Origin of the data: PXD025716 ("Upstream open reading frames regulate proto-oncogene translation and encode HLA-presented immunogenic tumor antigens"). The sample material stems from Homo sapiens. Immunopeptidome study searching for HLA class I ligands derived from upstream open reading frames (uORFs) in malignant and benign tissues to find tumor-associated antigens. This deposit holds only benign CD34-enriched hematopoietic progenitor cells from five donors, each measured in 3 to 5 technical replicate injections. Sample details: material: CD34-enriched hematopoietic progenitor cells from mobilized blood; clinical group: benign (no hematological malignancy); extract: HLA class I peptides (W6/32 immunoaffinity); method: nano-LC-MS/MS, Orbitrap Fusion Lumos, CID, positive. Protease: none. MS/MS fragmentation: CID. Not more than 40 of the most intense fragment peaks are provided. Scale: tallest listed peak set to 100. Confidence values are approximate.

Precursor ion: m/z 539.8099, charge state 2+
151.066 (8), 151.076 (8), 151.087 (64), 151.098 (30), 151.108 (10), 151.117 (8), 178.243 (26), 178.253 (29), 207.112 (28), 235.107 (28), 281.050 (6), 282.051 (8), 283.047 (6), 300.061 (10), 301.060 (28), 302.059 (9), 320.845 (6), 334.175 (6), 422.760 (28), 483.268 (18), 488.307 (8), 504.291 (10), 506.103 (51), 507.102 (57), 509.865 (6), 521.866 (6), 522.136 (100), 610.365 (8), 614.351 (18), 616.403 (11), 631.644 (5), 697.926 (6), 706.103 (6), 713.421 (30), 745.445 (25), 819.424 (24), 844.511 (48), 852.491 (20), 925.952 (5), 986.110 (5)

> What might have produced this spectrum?
AYVEKVEKL [99%]

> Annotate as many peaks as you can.
207.112: a2
235.107: b2
334.175: b3
422.760: y7 2+
488.307: y4
504.291: y8 2+
616.403: y5
745.445: y6
819.424: b7
844.511: y7

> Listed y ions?
y4, y5, y6, y7 and y8.

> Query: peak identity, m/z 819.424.
At m/z 819.424: b7, corresponding to the first 7 residues (AYVEKVE), charge 1+.

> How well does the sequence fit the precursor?
Compared with the calculated m/z (539.8108), the error amounts to -1.6 ppm.